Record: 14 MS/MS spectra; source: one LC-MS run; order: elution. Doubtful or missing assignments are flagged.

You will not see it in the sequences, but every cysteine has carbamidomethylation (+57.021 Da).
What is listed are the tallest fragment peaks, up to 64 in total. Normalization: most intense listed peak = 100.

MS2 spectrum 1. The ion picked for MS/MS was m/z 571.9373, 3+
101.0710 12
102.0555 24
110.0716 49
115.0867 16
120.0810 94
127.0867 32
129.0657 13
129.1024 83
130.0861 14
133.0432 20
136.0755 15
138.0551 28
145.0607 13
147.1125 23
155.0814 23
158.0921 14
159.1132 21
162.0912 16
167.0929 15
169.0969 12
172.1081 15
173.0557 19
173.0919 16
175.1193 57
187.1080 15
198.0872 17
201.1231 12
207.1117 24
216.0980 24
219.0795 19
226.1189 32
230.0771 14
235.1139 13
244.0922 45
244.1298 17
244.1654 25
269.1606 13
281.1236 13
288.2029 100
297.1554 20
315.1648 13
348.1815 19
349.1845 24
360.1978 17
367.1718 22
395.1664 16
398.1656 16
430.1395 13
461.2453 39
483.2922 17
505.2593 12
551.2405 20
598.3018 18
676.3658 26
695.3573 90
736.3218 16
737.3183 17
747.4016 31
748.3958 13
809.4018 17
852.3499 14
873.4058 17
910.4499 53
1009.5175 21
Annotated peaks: y(1)+ at 175.1193, y(4)+ at 360.1978, y(5)+ at 461.2453, y(6)+ at 598.3018, y(7)+ at 695.3573, y(7)++ at 348.1815, y(8)+ at 809.4018, y(9)+ at 910.4499, y(10)+ at 1009.5175, y(10)++ at 505.2593, b(2)+ at 173.0557, b(3)+ at 244.0922, y(1)-NH3+ at 158.0921, b(5)-CH4SO+ at 398.1656, a(2)+ at 145.0607, a(3)+ at 216.0980, int GSV-H2O at 226.1189, int GSV at 244.1298, int VTN-H2O at 297.1554, int VTN at 315.1648, int HTAG at 367.1718, Imm-H at 110.0716
Putative peptide: GDAM(+15.99)AGSVVTNPHTAGGR (very strong, 99%)
PTMs: oxidation on M4
Calculated mass: 1712.7900 Da
Neutral mass: 1712.790 Da

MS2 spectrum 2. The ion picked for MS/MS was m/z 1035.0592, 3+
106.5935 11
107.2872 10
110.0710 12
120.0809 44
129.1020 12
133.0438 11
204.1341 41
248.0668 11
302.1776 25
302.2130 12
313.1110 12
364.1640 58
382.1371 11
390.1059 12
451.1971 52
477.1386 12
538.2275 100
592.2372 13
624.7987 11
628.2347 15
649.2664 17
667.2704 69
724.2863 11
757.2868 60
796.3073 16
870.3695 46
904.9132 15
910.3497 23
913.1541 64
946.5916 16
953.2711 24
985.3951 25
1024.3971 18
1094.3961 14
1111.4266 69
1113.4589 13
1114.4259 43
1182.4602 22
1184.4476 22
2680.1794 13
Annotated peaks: y(2)+ at 204.1341, y(3)+ at 364.1640, y(4)+ at 451.1971, y(5)+ at 538.2275, y(6)+ at 667.2704, y(7)+ at 796.3073, y(8)+ at 910.3497, y(11)++ at 592.2372, b(6)+ at 757.2868, b(7)+ at 870.3695, b(8)+ at 985.3951, b(9)+ at 1114.4259, y(1)-H2O+ at 129.1020, y(6)-H2O+ at 649.2664, y(10)-H2O+ at 1094.3961, b(10)-NH3+ at 1184.4476, int SC at 248.0668, int DHE at 382.1371, int CND at 390.1059, int SCND at 477.1386, Imm-H at 110.0710, Imm-F at 120.0809, Imm-C(cam) at 133.0438
Putative peptide: FNNDHEIDESCNDESNASDNEESSCGK (strong, 90%)
PTMs: only the fixed ones
Calculated mass: 3102.1323 Da
Neutral mass: 3102.156 Da

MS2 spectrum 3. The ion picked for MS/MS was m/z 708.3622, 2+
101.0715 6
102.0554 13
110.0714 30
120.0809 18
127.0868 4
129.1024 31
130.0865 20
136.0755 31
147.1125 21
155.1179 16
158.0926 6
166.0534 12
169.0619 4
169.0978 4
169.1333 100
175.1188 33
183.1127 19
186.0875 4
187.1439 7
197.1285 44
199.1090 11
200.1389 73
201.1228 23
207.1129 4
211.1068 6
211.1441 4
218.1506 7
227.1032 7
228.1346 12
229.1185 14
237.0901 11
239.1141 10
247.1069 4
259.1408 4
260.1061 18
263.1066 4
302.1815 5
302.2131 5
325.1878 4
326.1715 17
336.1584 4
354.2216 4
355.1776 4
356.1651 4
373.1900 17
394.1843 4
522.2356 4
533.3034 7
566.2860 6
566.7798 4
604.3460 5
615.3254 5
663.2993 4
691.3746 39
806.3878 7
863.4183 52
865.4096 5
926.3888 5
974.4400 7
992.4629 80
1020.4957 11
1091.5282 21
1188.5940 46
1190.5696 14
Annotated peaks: y(1)+ at 175.1188, y(5)+ at 533.3034, y(6)+ at 604.3460, y(7)+ at 691.3746, y(8)+ at 806.3878, y(9)+ at 863.4183, y(10)+ at 992.4629, y(11)+ at 1091.5282, y(12)+ at 1188.5940, b(2)+ at 228.1346, b(3)+ at 325.1878, y(1)-NH3+ at 158.0926, y(2)-NH3+ at 259.1408, y(10)-H2O+ at 974.4400, b(2)-NH3+ at 211.1068, b(9)-H2O+ at 865.4096, a(2)+ at 200.1389, int PVE at 326.1715, Imm-E at 102.0554
Putative peptide: NLPVEGDSAGTVTR (very strong, 99%)
PTMs: none
Calculated mass: 1414.7052 Da
Neutral mass: 1414.710 Da

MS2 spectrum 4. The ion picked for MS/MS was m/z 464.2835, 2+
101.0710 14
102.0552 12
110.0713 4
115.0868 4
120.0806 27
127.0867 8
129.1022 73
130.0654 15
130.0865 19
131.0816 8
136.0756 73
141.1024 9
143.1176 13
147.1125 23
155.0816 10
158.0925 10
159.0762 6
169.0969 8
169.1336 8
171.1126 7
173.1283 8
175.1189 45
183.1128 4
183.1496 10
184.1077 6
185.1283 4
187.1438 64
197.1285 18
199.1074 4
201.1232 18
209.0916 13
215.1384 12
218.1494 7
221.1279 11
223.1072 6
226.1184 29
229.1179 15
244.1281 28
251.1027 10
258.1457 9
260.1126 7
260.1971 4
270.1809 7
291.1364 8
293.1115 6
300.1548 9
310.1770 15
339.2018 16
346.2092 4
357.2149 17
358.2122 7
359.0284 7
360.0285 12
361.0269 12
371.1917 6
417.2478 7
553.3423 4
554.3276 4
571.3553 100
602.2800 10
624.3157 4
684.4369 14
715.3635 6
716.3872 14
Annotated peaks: y(1)+ at 175.1189, y(5)+ at 571.3553, y(6)+ at 684.4369, b(2)+ at 244.1281, b(3)+ at 357.2149, b(5)+ at 553.3423, y(1)-NH3+ at 158.0925, y(3)-NH3+ at 358.2122, y(5)-NH3+ at 554.3276, b(2)-H2O+ at 226.1184, b(3)-H2O+ at 339.2018
Putative peptide: DKIPVLSR (very strong, 98%)
PTMs: none
Calculated mass: 926.5549 Da
Neutral mass: 926.552 Da

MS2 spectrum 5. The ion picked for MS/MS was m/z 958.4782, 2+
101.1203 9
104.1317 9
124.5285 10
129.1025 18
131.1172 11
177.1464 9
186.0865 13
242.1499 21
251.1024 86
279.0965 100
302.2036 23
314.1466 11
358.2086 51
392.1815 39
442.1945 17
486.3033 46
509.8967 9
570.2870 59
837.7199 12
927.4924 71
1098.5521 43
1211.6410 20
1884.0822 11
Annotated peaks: y(3)+ at 358.2086, y(4)+ at 486.3033, y(9)+ at 927.4924, y(11)+ at 1098.5521, y(12)+ at 1211.6410, b(2)+ at 279.0965, b(3)+ at 392.1815, y(1)-H2O+ at 129.1025, a(2)+ at 251.1024, int QG at 186.0865, int LQ at 242.1499, int QGQ at 314.1466, int PTGAD at 442.1945, int PTGADK at 570.2870
Putative peptide: DYLQGQIGNPTGADKPNK (strong, 90%)
PTMs: none
Calculated mass: 1914.9436 Da
Neutral mass: 1914.942 Da

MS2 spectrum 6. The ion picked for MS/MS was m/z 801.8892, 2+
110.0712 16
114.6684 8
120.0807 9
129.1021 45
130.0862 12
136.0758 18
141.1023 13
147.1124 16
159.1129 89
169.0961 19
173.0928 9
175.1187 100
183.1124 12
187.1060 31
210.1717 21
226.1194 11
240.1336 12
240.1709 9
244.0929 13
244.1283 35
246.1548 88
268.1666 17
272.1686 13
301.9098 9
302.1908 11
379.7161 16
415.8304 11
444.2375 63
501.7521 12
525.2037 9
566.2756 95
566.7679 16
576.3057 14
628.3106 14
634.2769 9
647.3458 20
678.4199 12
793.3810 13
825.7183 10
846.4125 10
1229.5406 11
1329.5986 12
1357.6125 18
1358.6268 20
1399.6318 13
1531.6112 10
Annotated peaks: y(1)+ at 175.1187, y(2)+ at 246.1548, y(7)++ at 444.2375, y(8)++ at 501.7521, y(9)++ at 566.2756, b(2)+ at 187.1060, b(3)+ at 244.1283, b(12)+ at 1357.6125, y(5)-NH3+ at 628.3106, y(10)-NH3+ at 1229.5406, y(12)-NH3+ at 1399.6318, b(2)-H2O+ at 169.0961, b(3)-H2O+ at 226.1194, a(2)+ at 159.1129, prec-NH3++ at 793.3810, int NE at 244.0929, b(12)+ 13C at 1358.6268
Putative peptide: SVGLDEDEIRNEAR (very strong, 99%)
PTMs: none
Calculated mass: 1601.7645 Da
Neutral mass: 1601.764 Da

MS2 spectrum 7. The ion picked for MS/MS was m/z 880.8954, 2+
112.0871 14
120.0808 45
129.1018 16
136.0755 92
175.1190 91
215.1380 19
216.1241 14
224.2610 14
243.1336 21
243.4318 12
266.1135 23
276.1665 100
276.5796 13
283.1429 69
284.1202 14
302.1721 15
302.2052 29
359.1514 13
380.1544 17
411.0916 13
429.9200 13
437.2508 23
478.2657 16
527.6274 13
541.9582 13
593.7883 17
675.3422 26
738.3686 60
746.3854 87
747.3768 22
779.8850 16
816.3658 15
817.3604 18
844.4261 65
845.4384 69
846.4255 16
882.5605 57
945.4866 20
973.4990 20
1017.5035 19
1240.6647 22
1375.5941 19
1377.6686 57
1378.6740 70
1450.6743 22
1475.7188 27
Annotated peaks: y(1)+ at 175.1190, y(2)+ at 276.1665, y(6)+ at 675.3422, y(7)+ at 746.3854, y(8)+ at 845.4384, y(9)+ at 973.4990, y(13)+ at 1450.6743, y(11)-NH3++ at 593.7883, b(3)-H2O+ at 380.1544, a(2)+ at 283.1429, Imm-R-NH3 at 112.0871, Imm-F at 120.0808, Imm-Y at 136.0755
Putative peptide: YFSCTEQVAGVQDTR (very strong, 99%)
PTMs: only the fixed ones
Calculated mass: 1759.7835 Da
Neutral mass: 1759.776 Da

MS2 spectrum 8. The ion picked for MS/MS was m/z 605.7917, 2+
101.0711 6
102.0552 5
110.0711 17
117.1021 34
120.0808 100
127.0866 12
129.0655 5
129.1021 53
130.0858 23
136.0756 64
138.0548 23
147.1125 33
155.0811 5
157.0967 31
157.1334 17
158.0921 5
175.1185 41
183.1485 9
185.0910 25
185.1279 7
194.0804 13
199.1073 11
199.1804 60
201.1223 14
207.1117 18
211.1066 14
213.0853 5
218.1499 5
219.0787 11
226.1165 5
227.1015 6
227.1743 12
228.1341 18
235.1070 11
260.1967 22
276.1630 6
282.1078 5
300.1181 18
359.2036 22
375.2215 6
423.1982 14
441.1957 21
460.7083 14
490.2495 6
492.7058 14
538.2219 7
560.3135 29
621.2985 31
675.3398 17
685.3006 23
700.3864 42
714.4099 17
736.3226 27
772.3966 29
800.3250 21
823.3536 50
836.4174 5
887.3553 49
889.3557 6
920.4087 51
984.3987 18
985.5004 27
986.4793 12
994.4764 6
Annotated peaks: y(1)+ at 175.1185, y(2)+ at 276.1630, y(3)+ at 423.1982, y(4)+ at 538.2219, y(5)+ at 685.3006, y(6)+ at 800.3250, y(7)+ at 887.3553, y(8)+ at 984.3987, y(8)++ at 492.7058, b(2)+ at 227.1743, y(1)-NH3+ at 158.0921, y(3)-CH4SO+ at 359.2036, y(5)-CH4SO+ at 621.2985, y(6)-CH4SO+ at 736.3226, y(7)-CH4SO+ at 823.3536, y(8)-CH4SO+ at 920.4087, y(8)-CH4SO++ at 460.7083, a(2)+ at 199.1804, int PSD-H2O at 282.1078, int PSD at 300.1181, Imm-F at 120.0808
Putative peptide: LLPSDFDM(+15.99)TR (very strong, 99%)
PTMs: oxidation on M8
Calculated mass: 1209.5700 Da
Neutral mass: 1209.569 Da

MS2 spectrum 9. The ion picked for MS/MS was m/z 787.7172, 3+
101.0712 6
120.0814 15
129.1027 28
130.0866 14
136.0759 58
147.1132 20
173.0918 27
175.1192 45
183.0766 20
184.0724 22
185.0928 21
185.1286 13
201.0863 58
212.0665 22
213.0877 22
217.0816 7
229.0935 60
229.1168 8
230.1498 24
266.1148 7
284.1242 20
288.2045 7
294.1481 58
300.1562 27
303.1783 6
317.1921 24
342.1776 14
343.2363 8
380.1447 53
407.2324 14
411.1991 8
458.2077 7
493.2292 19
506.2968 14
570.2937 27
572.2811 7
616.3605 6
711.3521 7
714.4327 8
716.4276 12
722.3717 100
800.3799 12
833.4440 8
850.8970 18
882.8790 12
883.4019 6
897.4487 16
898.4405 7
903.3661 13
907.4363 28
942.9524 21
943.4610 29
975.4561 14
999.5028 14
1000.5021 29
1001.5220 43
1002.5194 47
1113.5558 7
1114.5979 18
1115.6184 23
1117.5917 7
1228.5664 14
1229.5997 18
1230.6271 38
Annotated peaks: y(1)+ at 175.1192, y(3)+ at 317.1921, y(16)++ at 882.8790, b(2)+ at 201.0863, b(3)+ at 300.1562, y(6)-CH4SO+ at 572.2811, y(16)-CH4SO++ at 850.8970, b(2)-H2O+ at 183.0766, a(2)+ at 173.0918
Putative peptide: EAVLALTNTRPLDSDEGM(+15.99)DAAR (weak, 60%); alternatively something else (weak, 40%)
Neutral mass: 2360.130 Da

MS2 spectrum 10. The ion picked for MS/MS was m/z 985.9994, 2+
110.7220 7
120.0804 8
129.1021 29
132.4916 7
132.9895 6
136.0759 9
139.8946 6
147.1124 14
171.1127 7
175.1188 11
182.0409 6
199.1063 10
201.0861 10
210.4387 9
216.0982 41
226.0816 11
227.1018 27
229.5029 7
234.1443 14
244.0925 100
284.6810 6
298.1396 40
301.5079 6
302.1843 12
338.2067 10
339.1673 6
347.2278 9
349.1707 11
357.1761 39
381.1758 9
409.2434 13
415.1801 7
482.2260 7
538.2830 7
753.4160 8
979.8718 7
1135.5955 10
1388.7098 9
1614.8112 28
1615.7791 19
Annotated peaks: y(1)+ at 147.1124, y(2)+ at 234.1443, y(3)+ at 347.2278, y(15)+ at 1614.8112, b(2)+ at 244.0925, b(3)+ at 357.1761, y(1)-H2O+ at 129.1021, b(2)-H2O+ at 226.0816, b(3)-H2O+ at 339.1673, a(2)+ at 216.0982, int PE-CO at 199.1063, int EA at 201.0861, int PE at 227.1018, int PEA at 298.1396
Putative peptide: NEIPEATTEPATLQELSK (strong, 90%)
PTMs: none
Calculated mass: 1969.9844 Da
Neutral mass: 1969.984 Da

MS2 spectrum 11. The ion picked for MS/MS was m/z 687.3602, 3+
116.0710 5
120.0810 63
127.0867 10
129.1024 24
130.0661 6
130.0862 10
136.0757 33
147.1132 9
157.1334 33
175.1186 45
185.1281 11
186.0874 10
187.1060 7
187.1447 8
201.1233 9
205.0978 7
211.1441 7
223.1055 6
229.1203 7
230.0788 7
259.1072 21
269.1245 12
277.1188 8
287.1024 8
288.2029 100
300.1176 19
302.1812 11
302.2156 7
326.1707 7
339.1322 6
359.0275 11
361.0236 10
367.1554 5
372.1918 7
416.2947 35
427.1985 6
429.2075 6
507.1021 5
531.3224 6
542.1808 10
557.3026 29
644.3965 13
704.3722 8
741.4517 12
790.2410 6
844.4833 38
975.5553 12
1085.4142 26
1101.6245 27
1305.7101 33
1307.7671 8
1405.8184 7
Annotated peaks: y(1)+ at 175.1186, y(2)+ at 288.2029, y(3)+ at 416.2947, y(4)+ at 531.3224, y(5)+ at 644.3965, y(7)+ at 844.4833, y(10)+ at 1101.6245, y(12)+ at 1305.7101, b(2)+ at 185.1281, a(2)+ at 157.1334, int SI at 201.1233, int GF at 205.0978, int PSD at 300.1176, Imm-F at 120.0810
Putative peptide: IADGPSDVGFGSIAELDKLR (strong, 90%)
PTMs: none
Calculated mass: 2059.0586 Da
Neutral mass: 2059.059 Da

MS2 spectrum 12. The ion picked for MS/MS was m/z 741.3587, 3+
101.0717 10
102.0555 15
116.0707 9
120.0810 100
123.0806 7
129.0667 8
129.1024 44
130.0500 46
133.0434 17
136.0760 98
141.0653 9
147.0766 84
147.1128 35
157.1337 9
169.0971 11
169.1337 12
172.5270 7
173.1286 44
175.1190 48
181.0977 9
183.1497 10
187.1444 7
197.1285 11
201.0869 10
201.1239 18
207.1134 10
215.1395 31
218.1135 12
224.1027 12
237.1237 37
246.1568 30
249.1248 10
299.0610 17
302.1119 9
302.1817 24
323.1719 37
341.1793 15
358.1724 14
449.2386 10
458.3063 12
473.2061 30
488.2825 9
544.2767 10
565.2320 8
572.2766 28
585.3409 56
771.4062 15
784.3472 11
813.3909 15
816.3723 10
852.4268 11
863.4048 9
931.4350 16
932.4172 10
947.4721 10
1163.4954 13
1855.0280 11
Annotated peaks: y(1)+ at 175.1190, y(2)+ at 246.1568, y(4)+ at 488.2825, y(5)+ at 585.3409, y(7)+ at 771.4062, y(8)+ at 931.4350, b(9)+ at 947.4721, y(3)-NH3+ at 358.1724, a(2)+ at 207.1134, Imm-Q at 101.0717, Imm-E at 102.0555, Imm-C(cam) at 133.0434, Imm-Y at 136.0760
Putative peptide: YALDQGLSVIACCGEPLEAR (strong, 90%)
PTMs: only the fixed ones
Calculated mass: 2221.0507 Da
Neutral mass: 2221.054 Da

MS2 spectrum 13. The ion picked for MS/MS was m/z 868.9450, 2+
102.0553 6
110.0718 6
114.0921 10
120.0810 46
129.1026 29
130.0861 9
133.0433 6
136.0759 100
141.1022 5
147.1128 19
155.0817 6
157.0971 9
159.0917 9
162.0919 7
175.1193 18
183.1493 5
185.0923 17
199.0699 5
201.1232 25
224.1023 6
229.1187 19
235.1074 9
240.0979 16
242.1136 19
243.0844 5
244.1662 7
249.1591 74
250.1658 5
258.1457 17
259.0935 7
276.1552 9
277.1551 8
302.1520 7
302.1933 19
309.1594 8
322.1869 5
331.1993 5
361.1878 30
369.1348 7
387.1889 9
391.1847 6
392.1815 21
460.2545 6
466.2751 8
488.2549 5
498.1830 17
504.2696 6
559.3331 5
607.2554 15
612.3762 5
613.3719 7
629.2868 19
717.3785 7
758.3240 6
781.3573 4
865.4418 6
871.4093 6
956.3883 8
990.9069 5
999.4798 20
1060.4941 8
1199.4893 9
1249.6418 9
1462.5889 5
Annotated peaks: y(1)+ at 147.1128, y(2)+ at 276.1552, y(3)+ at 391.1847, y(4)+ at 504.2696, y(7)+ at 717.3785, y(12)+ at 1249.6418, b(2)+ at 185.0923, b(3)+ at 242.1136, b(5)+ at 488.2549, y(1)-H2O+ at 129.1026, y(1)-NH3+ at 130.0861, y(2)-H2O+ at 258.1457, b(3)-H2O+ at 224.1023, a(2)+ at 157.0971, a(5)+ at 460.2545, int PGF at 302.1520, int FGGV at 361.1878, Imm-E at 102.0553, Imm-F at 120.0810
Putative peptide: SPGFVVTNAFGGVLDEK (very strong, 99%)
PTMs: none
Calculated mass: 1735.8781 Da
Neutral mass: 1735.875 Da

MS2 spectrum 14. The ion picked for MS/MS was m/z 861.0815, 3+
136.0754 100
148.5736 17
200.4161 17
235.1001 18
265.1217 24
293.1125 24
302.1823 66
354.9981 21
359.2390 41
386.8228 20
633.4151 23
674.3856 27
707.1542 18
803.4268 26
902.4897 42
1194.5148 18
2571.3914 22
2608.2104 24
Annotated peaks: y(3)+ at 359.2390, y(6)+ at 674.3856, y(7)+ at 803.4268, y(8)+ at 902.4897, b(2)+ at 293.1125, a(2)+ at 265.1217, Imm-Y at 136.0754
Putative peptide: YEAYGWHTQTVDEVVESLDALR (weak, 60%); alternatively something else (weak, 40%)
Neutral mass: 2580.223 Da

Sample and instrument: Taxonomy: Phaeodactylum tricornutum. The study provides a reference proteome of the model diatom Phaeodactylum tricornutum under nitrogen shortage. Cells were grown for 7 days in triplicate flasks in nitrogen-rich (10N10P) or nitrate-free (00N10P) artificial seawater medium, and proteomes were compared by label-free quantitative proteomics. Sample details: strain: Pt1 CCMP2561; material: cells; time: 7 days. Digested with trypsin. How were the spectra acquired? On Q Exactive HF, using HCD.